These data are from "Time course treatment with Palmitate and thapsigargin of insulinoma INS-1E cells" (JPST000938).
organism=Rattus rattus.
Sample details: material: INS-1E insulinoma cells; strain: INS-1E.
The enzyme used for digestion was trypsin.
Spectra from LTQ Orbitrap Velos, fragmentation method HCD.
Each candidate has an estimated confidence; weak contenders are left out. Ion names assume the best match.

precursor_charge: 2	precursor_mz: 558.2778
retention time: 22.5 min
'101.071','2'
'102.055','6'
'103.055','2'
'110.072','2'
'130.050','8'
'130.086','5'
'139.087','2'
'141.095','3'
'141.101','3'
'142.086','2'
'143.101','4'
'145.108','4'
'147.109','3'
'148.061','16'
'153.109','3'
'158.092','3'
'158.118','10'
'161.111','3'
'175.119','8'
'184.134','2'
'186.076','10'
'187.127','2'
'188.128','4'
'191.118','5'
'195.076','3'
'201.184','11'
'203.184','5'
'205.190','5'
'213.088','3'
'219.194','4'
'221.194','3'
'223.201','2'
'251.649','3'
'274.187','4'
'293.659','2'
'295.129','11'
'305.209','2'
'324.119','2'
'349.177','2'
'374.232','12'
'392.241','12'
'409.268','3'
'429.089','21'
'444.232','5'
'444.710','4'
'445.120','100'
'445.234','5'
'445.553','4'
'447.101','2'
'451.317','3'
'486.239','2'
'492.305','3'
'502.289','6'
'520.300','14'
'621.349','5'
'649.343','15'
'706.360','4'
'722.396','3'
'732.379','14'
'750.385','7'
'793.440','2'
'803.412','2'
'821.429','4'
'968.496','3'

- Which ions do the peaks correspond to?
  immonium Q = 101.071, immonium E = 102.055, y1-H2O = 130.050, y1 = 148.061, y2 = 295.129, whole tag = 305.209, b1 = 392.241, a2 = 492.305, b2-H2O = 502.289, b2 = 520.300, a3 = 621.349, b3 = 649.343, a4 = 722.396, b4-H2O = 732.379, b4 = 750.385, a5 = 793.440, b5-H2O = 803.412, b5 = 821.429, b6 = 968.496

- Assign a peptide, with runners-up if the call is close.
  (+304.21)-SQETAFE, probability 99%

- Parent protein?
  Ubiquitin-conjugating enzyme E2 G1 (Ube2g1, P62255, Rattus norvegicus), residues 164 to 170.

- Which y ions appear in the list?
  y1 and y2.

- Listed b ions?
  b1, b2, b3, b4, b5 and b6.

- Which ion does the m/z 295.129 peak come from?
  The signal at m/z 295.129 corresponds to y2, namely the last 2 residues (FE), charge 1+.